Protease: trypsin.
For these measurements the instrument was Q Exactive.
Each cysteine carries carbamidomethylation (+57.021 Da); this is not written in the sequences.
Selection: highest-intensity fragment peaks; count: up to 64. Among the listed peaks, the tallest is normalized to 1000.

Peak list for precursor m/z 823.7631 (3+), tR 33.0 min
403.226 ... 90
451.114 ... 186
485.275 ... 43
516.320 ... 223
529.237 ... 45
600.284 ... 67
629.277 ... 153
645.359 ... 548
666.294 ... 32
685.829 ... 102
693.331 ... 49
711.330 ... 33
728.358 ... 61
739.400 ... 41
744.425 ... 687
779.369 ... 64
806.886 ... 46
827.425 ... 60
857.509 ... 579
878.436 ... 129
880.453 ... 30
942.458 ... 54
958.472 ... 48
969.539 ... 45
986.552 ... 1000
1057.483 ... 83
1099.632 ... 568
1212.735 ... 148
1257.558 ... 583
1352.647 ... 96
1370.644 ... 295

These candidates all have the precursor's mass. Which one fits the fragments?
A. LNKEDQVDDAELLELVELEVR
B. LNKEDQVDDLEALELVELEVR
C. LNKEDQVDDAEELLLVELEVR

LNKEDQVDDAELLELVELEVR, listed as A. The b and y ions that match come to 19 for A, 16 for B and 15 for C.

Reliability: 99%
Identified fragments: 403.226: y3, 485.275: b4, 516.320: y4, 529.237: b9^2+, 629.277: b11^2+, 645.359: y5, 685.829: b12^2+, 711.330: b6-NH3, 728.358: b6, 744.425: y6, 806.886: b14^2+, 827.425: b7, 857.509: y7, 942.458: b8, 969.539: y8-NH3, 986.552: y8, 1057.483: b9, 1099.632: y9, 1212.735: y10, 1257.558: b11, 1352.647: b12-H2O, 1370.644: b12